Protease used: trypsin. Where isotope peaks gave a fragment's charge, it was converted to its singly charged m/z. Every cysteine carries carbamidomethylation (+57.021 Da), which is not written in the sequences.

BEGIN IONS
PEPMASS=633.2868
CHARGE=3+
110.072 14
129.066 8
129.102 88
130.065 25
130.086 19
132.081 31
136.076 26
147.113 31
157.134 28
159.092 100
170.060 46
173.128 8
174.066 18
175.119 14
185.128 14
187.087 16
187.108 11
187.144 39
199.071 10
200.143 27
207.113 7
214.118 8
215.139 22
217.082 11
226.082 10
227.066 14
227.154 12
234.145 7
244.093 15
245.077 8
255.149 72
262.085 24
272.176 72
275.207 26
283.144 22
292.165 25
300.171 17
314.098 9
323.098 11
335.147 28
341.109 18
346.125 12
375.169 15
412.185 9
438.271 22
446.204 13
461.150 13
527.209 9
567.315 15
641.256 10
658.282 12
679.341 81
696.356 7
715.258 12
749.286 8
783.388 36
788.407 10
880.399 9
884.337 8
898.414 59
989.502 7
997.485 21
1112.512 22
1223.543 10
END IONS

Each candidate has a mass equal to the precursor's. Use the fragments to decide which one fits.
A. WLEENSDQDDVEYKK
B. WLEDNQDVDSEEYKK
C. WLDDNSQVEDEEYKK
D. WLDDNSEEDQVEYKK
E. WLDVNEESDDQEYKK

Choice B, WLEDNQDVDSEEYKK. Matched b and y ions by option: 5 for A, 11 for B, 6 for C, 5 for D and 5 for E.

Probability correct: 0.99
Fragment matches:
  129.10 y1-H2O
  130.09 y1-NH3
  136.08 imm. Y
  147.11 y1
  159.09 imm. W
  199.07 internal SE-H2O
  217.08 internal SE
  227.07 internal ED-H2O
  244.09 internal QD
  245.08 internal ED
  272.18 a2
  275.21 y2
  292.17 internal YK
  300.17 b2
  346.13 internal SEE
  438.27 y3
  461.15 internal DSEE
  567.32 y4
  641.26 b5-NH3
  658.28 b5
  696.36 y5
  783.39 y6
  880.40 y7-H2O
  884.34 b7-NH3
  898.41 y7
  997.49 y8
  1112.51 y9
  1223.54 y10-NH3